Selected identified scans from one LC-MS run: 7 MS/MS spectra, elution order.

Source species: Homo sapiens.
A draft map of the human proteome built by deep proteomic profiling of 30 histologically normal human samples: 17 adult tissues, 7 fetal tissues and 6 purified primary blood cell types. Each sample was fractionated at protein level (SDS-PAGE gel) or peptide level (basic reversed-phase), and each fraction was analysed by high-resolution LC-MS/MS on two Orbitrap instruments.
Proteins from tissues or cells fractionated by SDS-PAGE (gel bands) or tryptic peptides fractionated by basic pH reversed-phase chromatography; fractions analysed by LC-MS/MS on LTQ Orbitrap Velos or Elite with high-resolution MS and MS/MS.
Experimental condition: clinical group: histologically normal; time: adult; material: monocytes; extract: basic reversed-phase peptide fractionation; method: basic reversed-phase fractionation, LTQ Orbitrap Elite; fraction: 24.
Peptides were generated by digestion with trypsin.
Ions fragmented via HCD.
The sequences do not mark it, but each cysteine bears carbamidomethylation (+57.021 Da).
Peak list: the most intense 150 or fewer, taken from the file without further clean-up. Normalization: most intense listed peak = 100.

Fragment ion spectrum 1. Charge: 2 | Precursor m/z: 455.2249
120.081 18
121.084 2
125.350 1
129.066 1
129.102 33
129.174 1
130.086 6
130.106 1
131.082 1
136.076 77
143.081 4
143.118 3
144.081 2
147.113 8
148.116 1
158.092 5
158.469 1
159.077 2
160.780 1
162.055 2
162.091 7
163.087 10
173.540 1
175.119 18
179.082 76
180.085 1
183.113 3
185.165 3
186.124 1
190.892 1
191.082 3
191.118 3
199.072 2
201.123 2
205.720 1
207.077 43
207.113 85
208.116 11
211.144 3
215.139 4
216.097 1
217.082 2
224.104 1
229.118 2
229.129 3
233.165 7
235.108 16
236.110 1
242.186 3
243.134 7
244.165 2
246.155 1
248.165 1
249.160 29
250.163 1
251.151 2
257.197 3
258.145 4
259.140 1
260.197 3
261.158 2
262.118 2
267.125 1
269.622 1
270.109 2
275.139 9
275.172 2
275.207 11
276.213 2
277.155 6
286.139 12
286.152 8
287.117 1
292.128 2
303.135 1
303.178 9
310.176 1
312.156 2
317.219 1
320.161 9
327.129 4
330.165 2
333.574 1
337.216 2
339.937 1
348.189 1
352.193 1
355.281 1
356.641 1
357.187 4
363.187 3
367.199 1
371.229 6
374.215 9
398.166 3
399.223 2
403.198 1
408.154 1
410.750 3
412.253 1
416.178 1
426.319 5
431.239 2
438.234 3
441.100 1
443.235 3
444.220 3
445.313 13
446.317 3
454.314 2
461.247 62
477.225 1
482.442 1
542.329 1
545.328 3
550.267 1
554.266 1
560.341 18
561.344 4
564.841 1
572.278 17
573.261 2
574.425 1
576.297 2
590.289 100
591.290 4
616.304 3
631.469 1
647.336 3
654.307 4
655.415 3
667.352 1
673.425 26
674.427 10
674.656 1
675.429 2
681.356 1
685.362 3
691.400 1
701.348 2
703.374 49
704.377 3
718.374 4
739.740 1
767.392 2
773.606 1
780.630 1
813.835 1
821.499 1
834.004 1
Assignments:
int(AG): 129.066
int(SA-CO): 131.082
imm. Y: 136.076
y1-NH3: 158.092
int(SA): 159.077
y1: 175.119
a1: 179.082
a1 M+1: 180.085
int(ES-H2O): 199.072
b1: 207.077
int(LE-CO): 215.139
int(SAG): 216.097
int(ES): 217.082
y2-NH3: 229.129
int(LE): 243.134
y2: 246.155
y3-NH3: 286.152
y3: 303.178
int(LES-H2O): 312.156
b2: 320.161
int(LES): 330.165
y7^2+: 352.193
y4-NH3: 357.187
y4: 374.215
y5-H2O: 443.235
y5-NH3: 444.220
y5: 461.247
y6-H2O: 572.278
y6-NH3: 573.261
y6: 590.289
y6 M+1: 591.290
y7-H2O: 685.362
y7: 703.374
y7 M+1: 704.377
Best candidate: [+43.0058]-YLESAGAR
Conf.: 0.99
PTMs: carbamylation on the N-terminus
Formula: C38H60N12O14
Mass error: +0.1 ppm
Source protein: Gamma-glutamyl hydrolase (GGH, Q92820)
Protein positions: 63-70

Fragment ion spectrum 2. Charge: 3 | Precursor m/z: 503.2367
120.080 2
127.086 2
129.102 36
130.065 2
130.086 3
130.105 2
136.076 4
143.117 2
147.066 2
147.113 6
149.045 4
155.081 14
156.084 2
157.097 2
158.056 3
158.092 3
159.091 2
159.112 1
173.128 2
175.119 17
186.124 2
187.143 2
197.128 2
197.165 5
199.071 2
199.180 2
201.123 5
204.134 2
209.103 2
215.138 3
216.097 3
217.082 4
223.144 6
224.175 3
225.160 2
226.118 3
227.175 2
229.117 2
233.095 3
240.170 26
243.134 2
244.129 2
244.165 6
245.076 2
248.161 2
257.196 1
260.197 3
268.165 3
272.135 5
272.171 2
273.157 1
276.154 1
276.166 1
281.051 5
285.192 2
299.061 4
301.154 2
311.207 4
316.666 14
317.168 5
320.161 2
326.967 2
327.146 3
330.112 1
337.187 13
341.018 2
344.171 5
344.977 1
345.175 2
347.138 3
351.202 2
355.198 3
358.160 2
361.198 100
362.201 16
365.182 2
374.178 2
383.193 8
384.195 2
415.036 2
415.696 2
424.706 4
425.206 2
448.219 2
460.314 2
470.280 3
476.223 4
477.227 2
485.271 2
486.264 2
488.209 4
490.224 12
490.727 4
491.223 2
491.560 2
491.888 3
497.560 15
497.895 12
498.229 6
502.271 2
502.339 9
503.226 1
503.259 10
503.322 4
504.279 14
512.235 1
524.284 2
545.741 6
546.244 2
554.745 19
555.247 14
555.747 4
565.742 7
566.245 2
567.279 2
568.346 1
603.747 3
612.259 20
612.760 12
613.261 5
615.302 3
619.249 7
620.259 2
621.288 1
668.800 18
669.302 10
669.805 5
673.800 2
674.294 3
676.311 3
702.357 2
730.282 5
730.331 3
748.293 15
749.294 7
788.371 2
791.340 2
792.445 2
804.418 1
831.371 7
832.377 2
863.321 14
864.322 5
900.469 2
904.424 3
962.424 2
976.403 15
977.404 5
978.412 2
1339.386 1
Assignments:
y1-NH3: 158.092
imm. W: 159.091
y1: 175.119
int(TD-H2O): 199.071
int(LD-CO): 201.123
int(TD): 217.082
int(LD): 229.117
int(MT): 233.095
int(DE): 245.076
a2: 257.196
b2-NH3: 268.165
int(DR): 272.135
b2: 285.192
y4^2+: 316.666
y4^2+ M+1: 317.168
y2-NH3: 344.171
y2-NH3 M+1: 345.175
int(LDE): 358.160
y2: 361.198
y2 M+1: 362.201
y5^2+: 374.178
b3-NH3: 383.193
b3-NH3 M+1: 384.195
y6-H2O^2+: 415.696
y6^2+: 424.706
y6^2+ M+1: 425.206
y3: 476.223
y3 M+1: 477.227
int(TDRD): 488.209
y7^2+: 490.224
y7^2+ M+1: 490.727
parent-NH3^3+: 497.560
parent-NH3^3+ M+1: 497.895
parent-NH3^3+ M+2: 498.229
b4-NH3: 512.235
y8-H2O^2+: 545.741
y8-H2O^2+ M+1: 546.244
y8^2+: 554.745
y8^2+ M+1: 555.247
y8^2+ M+2: 555.747
b9-NH3^2+: 565.742
b9-NH3^2+ M+1: 566.245
y9-NH3^2+: 603.747
y9^2+: 612.259
y9^2+ M+1: 612.760
y9^2+ M+2: 613.261
y4-NH3: 615.302
y10^2+: 668.800
y10^2+ M+1: 669.302
y10^2+ M+2: 669.805
y5-NH3: 730.331
y6-NH3: 831.371
y6-NH3 M+1: 832.377
Best candidate: [+43.0058]-KLDEMTDRDWR
Conf.: 0.99
PTMs: carbamylation on the N-terminus
Formula: C62H98N20O22S
Mass error: -0.2 ppm
Source protein: Probable ATP-dependent RNA helicase DDX23 (DDX23, Q9BUQ8)
Protein positions: 361-371

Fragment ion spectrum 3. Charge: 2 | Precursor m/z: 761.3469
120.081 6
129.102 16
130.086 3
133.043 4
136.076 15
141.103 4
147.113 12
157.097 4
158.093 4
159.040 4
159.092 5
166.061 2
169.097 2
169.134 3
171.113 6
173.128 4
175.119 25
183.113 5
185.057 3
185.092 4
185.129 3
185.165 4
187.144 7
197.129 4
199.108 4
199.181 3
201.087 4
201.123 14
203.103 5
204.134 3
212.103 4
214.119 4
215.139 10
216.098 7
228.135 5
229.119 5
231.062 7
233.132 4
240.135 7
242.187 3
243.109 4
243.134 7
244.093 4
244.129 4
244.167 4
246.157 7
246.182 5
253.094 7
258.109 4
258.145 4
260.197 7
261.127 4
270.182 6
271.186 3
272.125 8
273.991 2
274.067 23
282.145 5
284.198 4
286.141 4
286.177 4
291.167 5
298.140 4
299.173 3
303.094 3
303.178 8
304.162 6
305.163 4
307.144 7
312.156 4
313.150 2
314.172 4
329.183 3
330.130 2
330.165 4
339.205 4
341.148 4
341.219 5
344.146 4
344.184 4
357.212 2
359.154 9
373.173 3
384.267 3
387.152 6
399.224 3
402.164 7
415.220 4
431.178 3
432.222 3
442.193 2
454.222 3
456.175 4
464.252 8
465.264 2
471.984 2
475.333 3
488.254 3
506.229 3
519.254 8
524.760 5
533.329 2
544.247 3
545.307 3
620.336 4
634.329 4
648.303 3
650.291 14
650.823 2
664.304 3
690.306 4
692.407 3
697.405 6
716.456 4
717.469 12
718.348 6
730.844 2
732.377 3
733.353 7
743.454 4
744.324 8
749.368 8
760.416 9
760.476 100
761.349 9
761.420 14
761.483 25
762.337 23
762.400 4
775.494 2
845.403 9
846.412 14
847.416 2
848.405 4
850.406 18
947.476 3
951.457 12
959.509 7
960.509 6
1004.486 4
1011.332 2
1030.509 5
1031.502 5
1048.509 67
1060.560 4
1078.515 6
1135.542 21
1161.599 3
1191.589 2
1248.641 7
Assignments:
y1-NH3: 158.093
b1: 159.040
y1: 175.119
y2: 246.157
int(EGA): 258.109
b2: 274.067
int(SPT): 286.141
y3: 303.178
a3: 359.154
b3: 387.152
int(LSPT): 399.224
y4: 432.222
b4-H2O: 456.175
y5: 519.254
y10^2+: 524.760
y6: 650.291
y7: 749.368
parent^2+: 761.349
y8: 850.406
y9: 951.457
y10-H2O: 1030.509
y10: 1048.509
y11: 1135.542
y12: 1248.641
Best candidate: [+43.0058]-N[+0.9840]DLSPTTVMSEGAR
Conf.: 0.99
PTMs: carbamylation on the N-terminus and deamidation on N1
Formula: C60H100N18O26S
Mass error: +1.0 ppm
Source protein: Flavin reductase (NADPH) (BLVRB, P30043)
Protein positions: 79-92

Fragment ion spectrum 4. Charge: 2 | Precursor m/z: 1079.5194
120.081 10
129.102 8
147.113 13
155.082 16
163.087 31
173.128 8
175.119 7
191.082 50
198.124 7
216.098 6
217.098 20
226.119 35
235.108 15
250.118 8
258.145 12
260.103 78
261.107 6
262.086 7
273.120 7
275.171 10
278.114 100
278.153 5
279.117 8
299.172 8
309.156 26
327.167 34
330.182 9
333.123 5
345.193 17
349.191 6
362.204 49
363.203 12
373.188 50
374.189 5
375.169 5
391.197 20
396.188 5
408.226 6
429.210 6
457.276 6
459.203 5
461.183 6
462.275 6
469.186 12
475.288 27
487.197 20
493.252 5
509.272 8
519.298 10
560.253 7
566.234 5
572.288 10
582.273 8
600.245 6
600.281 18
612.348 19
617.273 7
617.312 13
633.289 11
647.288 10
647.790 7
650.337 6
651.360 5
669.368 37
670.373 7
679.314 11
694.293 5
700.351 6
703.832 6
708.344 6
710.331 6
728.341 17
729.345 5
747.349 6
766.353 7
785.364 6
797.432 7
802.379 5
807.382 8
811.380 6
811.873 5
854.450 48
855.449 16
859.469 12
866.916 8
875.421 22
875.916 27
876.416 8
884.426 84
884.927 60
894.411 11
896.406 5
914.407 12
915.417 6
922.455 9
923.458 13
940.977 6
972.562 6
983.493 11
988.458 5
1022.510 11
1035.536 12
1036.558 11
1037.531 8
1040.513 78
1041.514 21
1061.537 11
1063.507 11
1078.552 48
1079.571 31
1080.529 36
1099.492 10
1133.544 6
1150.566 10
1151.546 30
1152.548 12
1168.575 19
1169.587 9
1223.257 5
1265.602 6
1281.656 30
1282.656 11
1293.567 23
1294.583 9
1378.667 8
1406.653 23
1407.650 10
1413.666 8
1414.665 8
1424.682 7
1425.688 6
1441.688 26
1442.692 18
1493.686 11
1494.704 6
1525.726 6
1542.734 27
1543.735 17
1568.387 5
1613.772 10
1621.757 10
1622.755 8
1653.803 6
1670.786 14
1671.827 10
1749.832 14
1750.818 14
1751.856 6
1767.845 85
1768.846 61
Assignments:
imm. F: 120.081
y1-H2O: 129.102
y1: 147.113
int(PG): 155.082
a1: 163.087
b1: 191.082
int(SQ): 216.098
int(PGA): 226.119
a2: 250.118
y2-NH3: 258.145
b2-H2O: 260.103
b2-H2O M+1: 261.107
int(TC): 262.086
y2: 275.171
b2: 278.114
b2 M+1: 279.117
int(LQG): 299.172
int(PGAT): 327.167
int(ATC): 333.123
y3: 362.204
a3: 363.203
b3-H2O: 373.188
b3-H2O M+1: 374.189
int(TCL): 375.169
b3: 391.197
y4-H2O: 457.276
int(CLQG): 459.203
y4: 475.288
int(PGATC): 487.197
int(PGATCL): 600.281
y5: 612.348
y6-H2O: 651.360
y6: 669.368
y6 M+1: 670.373
y7: 797.432
y15^2+: 807.382
y8: 854.450
y8 M+1: 855.449
y17-H2O^2+: 875.421
y17-NH3^2+: 875.916
y17-NH3^2+ M+1: 876.416
y17^2+: 884.426
y17^2+ M+1: 884.927
y18^2+: 940.977
y9: 983.493
y10-H2O: 1022.510
y10: 1040.513
y10 M+1: 1041.514
y11-H2O: 1150.566
y11-NH3: 1151.546
y11-NH3 M+1: 1152.548
y11: 1168.575
y11 M+1: 1169.587
y12: 1281.656
y12 M+1: 1282.656
y13: 1441.688
y13 M+1: 1442.692
y14: 1542.734
y14 M+1: 1543.735
y15: 1613.772
y16: 1670.786
y17-H2O: 1749.832
y17: 1767.845
y17 M+1: 1768.846
Best candidate: [+43.0058]-FSLPGATCLQGEGQGHLSQK
Conf.: 0.99
PTMs: carbamylation on the N-terminus
Formula: C91H144N28O31S
Mass error: -1.4 ppm
Source protein: Gasdermin-D (GSDMD, P57764)
Protein positions: 184-203

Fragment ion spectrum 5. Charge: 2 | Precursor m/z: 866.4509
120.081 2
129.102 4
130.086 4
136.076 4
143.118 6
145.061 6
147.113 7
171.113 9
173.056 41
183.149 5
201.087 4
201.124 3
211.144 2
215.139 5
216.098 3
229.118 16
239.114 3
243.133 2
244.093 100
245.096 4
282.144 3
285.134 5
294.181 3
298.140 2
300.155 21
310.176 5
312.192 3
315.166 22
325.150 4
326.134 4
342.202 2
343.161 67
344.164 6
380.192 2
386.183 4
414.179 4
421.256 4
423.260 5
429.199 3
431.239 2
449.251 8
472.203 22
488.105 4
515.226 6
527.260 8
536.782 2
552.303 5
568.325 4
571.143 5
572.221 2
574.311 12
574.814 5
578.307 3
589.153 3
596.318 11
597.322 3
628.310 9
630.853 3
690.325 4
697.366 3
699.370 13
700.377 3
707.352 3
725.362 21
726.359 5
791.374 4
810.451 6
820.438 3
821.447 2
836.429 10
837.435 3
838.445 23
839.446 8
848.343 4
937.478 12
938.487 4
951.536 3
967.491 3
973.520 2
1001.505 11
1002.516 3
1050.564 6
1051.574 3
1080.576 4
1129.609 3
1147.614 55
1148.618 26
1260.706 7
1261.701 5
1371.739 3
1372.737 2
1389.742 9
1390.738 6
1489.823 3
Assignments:
imm. F: 120.081
y1-H2O: 129.102
y1-NH3: 130.086
imm. Y: 136.076
int(AV-CO): 143.118
a1: 145.061
y1: 147.113
int(AV): 171.113
b1: 173.056
int(LP-CO): 183.149
int(VE-CO): 201.124
int(LP): 211.144
int(LT): 215.139
a2: 216.098
int(VE): 229.118
int(TH): 239.114
int(EL): 243.133
b2: 244.093
b2 M+1: 245.096
int(AVE-H2O): 282.144
int(HF): 285.134
int(PLT-H2O): 294.181
int(AVE): 300.155
y2: 310.176
int(PLT): 312.192
a3: 315.166
b3-H2O: 325.150
int(VEL): 342.202
b3: 343.161
b3 M+1: 344.164
int(THF): 386.183
int(HFE): 414.179
y3: 423.260
int(PLTH): 449.251
b4: 472.203
int(THFE): 515.226
int(HFEL): 527.260
y4: 552.303
y9^2+: 574.311
y9^2+ M+1: 574.814
int(PLTHF): 596.318
int(PLTHF) M+1: 597.322
y10^2+: 630.853
y5: 699.370
y5 M+1: 700.377
int(PLTHFE): 725.362
int(PLTHFE) M+1: 726.359
y6: 836.429
y6 M+1: 837.435
y7: 937.478
y7 M+1: 938.487
y8: 1050.564
y8 M+1: 1051.574
y9-H2O: 1129.609
y9: 1147.614
y9 M+1: 1148.618
y10: 1260.706
y10 M+1: 1261.701
y11-H2O: 1371.739
y11-H2O M+1: 1372.737
y11: 1389.742
y11 M+1: 1390.738
Best candidate: [+43.0058]-EAVELPLTHFELYK
Conf.: 0.99
PTMs: carbamylation on the N-terminus
Formula: C81H122N18O24
Mass error: -0.4 ppm
Source protein: 26S proteasome regulatory subunit 6B (PSMC4, P43686)
Protein positions: 179-192

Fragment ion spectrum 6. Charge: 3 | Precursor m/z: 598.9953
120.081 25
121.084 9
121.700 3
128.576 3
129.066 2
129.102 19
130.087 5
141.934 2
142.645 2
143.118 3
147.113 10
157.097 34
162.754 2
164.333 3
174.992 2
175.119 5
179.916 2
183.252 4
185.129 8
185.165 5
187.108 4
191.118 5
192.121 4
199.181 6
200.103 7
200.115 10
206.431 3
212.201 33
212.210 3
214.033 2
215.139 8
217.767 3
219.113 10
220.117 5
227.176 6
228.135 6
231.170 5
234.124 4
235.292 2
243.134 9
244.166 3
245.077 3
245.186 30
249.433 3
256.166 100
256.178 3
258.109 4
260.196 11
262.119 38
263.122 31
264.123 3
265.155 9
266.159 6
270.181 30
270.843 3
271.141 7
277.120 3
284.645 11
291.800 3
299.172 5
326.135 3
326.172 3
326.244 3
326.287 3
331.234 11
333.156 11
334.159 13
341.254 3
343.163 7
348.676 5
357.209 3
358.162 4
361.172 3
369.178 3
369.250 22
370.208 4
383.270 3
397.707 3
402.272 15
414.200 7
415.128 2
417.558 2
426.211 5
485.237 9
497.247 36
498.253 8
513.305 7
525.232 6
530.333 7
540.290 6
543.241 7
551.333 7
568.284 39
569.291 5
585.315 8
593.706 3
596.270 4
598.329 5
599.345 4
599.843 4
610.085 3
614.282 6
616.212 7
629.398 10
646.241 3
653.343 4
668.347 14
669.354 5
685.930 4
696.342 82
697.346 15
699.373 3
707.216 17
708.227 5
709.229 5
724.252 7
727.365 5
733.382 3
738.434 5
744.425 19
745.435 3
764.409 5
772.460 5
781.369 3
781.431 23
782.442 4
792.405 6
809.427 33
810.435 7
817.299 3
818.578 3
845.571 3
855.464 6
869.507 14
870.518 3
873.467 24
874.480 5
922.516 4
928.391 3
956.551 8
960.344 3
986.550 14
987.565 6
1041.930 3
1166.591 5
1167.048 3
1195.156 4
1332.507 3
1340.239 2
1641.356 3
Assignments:
y1-H2O: 129.102
y1-NH3: 130.087
y1: 147.113
b1: 200.115
int(AAL): 256.166
y2: 260.196
int(AAQ): 271.141
b5^2+: 284.645
int(VQA): 299.172
y3: 331.234
int(DVQ): 343.163
b6^2+: 348.676
int(LED): 358.162
int(PEAA): 369.178
int(VQAA): 370.208
y4: 402.272
int(DVQA): 414.200
b3: 426.211
b4: 497.247
b4 M+1: 498.253
y5-NH3: 513.305
y5: 530.333
a5: 540.290
b5: 568.284
b5 M+1: 569.291
y6: 629.398
a6: 668.347
a6 M+1: 669.354
b6: 696.342
b6 M+1: 697.346
y7: 744.425
y7 M+1: 745.435
a7: 781.431
b7-NH3: 792.405
b7: 809.427
b7 M+1: 810.435
y8-H2O: 855.464
y8: 873.467
b8: 922.516
y9: 986.550
b10: 1166.591
Best candidate: [+43.0058]-RPEAAQLLEDVQAALK
Conf.: 0.99
PTMs: carbamylation on the N-terminus
Formula: C77H131N23O26
Mass error: +0.3 ppm
Source protein: Cysteine--tRNA ligase, cytoplasmic (CARS1, P49589)
Protein positions: 119-134

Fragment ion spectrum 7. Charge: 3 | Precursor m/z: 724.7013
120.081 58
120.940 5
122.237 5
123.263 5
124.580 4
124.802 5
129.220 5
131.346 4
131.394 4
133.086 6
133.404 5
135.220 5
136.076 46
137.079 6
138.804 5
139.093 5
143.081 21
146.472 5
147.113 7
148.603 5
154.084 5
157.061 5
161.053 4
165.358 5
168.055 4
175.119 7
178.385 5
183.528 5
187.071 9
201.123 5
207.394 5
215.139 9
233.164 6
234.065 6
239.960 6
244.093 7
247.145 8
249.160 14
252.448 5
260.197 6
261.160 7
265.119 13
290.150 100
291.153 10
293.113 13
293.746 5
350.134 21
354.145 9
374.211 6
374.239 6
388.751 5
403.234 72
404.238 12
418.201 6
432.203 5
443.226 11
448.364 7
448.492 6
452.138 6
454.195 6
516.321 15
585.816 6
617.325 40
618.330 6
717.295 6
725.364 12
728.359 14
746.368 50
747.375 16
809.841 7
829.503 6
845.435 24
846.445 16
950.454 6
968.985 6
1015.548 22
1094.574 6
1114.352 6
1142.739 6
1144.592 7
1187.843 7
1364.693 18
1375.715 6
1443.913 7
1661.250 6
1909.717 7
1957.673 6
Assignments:
imm. F: 120.081
imm. Y: 136.076
imm. Y M+1: 137.079
b1: 143.081
y1: 147.113
int(EG): 187.071
int(FL-CO): 233.164
int(EN): 244.093
y2: 260.197
int(FL): 261.160
int(YE-CO): 265.119
b2: 290.150
b2 M+1: 291.153
int(YE): 293.113
int(YEG): 350.134
y3: 374.239
b3: 403.234
b3 M+1: 404.238
b4: 516.321
y6: 617.325
y6 M+1: 618.330
y7-H2O: 728.359
y7: 746.368
y7 M+1: 747.375
y8: 845.435
y8 M+1: 846.445
y10: 1015.548
y11: 1144.592
Best candidate: [+43.0058]-VFLIYEGYEGLVEGGENIK
Conf.: 0.99
PTMs: carbamylation on the N-terminus
Formula: C100H150N22O32
Mass error: +1.6 ppm
Source protein: ATP-dependent 6-phosphofructokinase, liver type (PFKL, P17858)
Protein positions: 48-66